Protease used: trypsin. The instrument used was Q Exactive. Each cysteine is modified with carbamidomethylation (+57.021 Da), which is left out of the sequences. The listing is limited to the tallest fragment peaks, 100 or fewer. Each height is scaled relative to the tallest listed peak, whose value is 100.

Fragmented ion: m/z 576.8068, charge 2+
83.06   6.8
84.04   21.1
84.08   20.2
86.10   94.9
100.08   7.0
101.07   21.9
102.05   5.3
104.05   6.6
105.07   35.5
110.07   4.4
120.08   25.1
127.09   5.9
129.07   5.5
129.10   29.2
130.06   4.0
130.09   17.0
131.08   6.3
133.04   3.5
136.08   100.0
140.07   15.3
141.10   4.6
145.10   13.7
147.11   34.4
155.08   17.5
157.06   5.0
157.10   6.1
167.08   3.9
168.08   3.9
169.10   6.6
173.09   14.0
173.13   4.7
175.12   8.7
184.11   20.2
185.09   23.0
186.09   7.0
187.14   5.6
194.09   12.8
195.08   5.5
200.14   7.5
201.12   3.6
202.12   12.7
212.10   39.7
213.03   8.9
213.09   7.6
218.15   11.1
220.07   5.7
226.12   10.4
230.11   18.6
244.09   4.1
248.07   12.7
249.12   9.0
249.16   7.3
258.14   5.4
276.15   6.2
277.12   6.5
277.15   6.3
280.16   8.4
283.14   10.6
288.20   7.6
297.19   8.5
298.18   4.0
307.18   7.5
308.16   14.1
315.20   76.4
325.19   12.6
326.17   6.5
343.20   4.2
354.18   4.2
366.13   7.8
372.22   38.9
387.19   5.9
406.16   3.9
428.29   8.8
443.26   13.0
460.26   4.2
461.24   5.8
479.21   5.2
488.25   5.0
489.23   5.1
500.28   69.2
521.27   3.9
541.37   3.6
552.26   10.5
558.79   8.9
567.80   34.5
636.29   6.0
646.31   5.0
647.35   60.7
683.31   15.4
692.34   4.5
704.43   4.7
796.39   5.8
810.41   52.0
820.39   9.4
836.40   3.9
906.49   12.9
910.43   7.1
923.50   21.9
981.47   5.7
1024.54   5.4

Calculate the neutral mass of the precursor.
The calculation (m/z − 1.00728) × 2 returns 1151.599 Da.

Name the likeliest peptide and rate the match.
QTIYFGAGPAK
Reliability: 99%

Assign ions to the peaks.
136.08 (Imm-Y), 86.10 (Imm-L/I), 315.20 (y3), 500.28 (y6), 647.35 (y7), 810.41 (y8), 212.10 (b2-H2O), 372.22 (y4), 567.80 (precursor-H2O²⁺), 147.11 (y1), 129.10 (y1-H2O), 120.08 (Imm-F), 101.07 (a1), 923.50 (y9), 84.04 (Imm-Q-NH3), 84.08 (Imm-K-NH3), 230.11 (b2), 155.08 (int. GP), 130.09 (y1-NH3), 443.26 (y5), 202.12 (a2), 325.19 (b3-H2O), 218.15 (y2), 226.12 (int. AGP), 820.39 (b8-H2O), 297.19 (y3-H2O), 213.09 (b2-NH3), 200.14 (y2-H2O), 249.16 (int. IY-CO), 186.09 (int. GAG), 169.10 (int. PA), 326.17 (b3-NH3), 277.15 (int. IY), 127.09 (int. GP-CO), 129.07 (int. GA), 1024.54 (y10), 489.23 (b4-NH3), 488.25 (b4-H2O), 141.10 (int. PA-CO), 692.34 (b6-H2O), 343.20 (b3), 298.18 (y3-NH3), 201.12 (y2-NH3)
Apparently also in the isolation window: ATANIMFEEK, 2+, precursor 577.28. Ions: 173.09 (b2), 276.15 (y2), 552.26 (y4), 683.31 (y5), 796.39 (y6), 910.43 (y7), 981.47 (y8)